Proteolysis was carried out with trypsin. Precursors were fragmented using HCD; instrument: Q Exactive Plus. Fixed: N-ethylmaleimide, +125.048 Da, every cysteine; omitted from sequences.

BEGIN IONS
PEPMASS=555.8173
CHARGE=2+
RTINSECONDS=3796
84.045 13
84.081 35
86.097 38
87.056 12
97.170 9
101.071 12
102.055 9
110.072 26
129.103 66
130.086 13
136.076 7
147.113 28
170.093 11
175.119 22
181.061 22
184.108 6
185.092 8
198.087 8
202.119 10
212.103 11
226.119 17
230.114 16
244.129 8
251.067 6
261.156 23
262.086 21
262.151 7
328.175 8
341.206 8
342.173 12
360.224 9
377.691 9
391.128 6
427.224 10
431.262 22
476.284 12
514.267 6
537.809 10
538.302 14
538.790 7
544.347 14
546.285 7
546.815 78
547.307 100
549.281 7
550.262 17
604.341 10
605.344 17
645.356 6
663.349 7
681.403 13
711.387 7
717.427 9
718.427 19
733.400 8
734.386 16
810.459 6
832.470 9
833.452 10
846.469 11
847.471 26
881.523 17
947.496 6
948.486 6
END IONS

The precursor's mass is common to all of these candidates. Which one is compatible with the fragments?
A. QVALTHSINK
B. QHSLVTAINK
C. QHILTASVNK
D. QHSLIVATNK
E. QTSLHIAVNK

E; QTSLHIAVNK.

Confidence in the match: high, 99%
Peak identities: {"y1 +K": 147.113, "y2 +N": 261.156, "y3 +V": 360.224, "y4 +A": 431.262, "y5 +I": 544.347, "y6 +H": 681.403, "y6^2+": 341.206, "y8 +SL": 881.523, "b2 +QT": 230.114, "y1-H2O": 129.103, "y1-NH3": 130.086, "y2-NH3": 244.129, "b2-H2O": 212.103, "b5-H2O": 549.281, "b5-NH3": 550.262, "b6-NH3": 663.349, "b7-H2O": 733.400, "b7-NH3": 734.386, "b8-H2O": 832.470, "b8-NH3": 833.452, "b9-NH3": 947.496, "a1": 101.071, "a2": 202.119, "parent-H2O^2+": 546.815, "parent-NH3^2+": 547.307, "imm Q-NH3": 84.045, "imm K-NH3": 84.081, "imm L/I": 86.097, "imm N": 87.056, "imm H": 110.072}
Apparently also in the isolation window: NM(ox)ELQTLSR [z=2] - y1 175.119, b2 262.086, y2 262.151, b3 391.128, y4 476.284, y5 604.341, y6 717.427, y7 846.469